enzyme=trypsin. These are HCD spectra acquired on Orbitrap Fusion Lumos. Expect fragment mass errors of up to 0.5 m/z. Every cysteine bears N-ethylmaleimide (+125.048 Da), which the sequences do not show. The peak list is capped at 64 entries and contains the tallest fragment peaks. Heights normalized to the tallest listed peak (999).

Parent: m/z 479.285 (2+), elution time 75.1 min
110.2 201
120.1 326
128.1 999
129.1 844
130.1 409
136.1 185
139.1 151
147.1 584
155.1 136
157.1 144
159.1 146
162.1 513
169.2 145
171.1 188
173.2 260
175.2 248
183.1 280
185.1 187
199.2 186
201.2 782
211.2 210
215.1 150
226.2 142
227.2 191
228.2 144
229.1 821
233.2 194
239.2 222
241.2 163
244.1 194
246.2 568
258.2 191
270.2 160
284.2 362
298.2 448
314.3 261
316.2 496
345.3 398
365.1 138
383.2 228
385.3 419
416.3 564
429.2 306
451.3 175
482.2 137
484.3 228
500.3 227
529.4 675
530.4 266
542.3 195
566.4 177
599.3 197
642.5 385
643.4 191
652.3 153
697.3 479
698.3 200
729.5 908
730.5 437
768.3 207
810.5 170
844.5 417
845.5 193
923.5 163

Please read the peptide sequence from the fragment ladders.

Precursor m/z 479.285 at 2+ works out to 956.555 Da neutral mass.

y series | from C-terminus | start H2O + H+ (19.018):
y1 147.1: +128.1 = K/Q
y2 246.2: +99.1 = V
y3 345.3: +99.1 = V
y4 416.3: +71.0 = A
y5 529.4: +113.1 = L/I
y6 642.5: +113.1 = L/I
y7 729.5: +87.0 = S
y8 844.5: +115.0 = D
Difference between MH+ and the last y ion: 113.1 = perhaps L/I

Stepping through the b ions from the N-terminus, beginning from a proton (1.007):
b? 229.1: +228.1 = an unassigned stretch
b? 316.2: +87.1 = S
b? 429.2: +113.0 = L/I
b? 542.3: +113.1 = L/I

Result: [113.1]DSLLAVV(K/Q), incomplete where a mass is shown. Any L could be I.

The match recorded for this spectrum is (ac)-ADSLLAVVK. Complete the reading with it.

113.1 Da is (ac)-A, whose residues add up to 113.048.
The whole peptide comes to 956.554 Da, against 956.555 measured.

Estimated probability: 85%
Peak annotations:
147.1,y1
201.2,a2
211.2,b2-H2O
229.1,b2
246.2,y2
298.2,b3-H2O
316.2,b3
345.3,y3
416.3,y4
429.2,b4
529.4,y5
530.4,y5+i
542.3,b5
642.5,y6
643.4,y6+i
729.5,y7
730.5,y7+i
844.5,y8
845.5,y8+i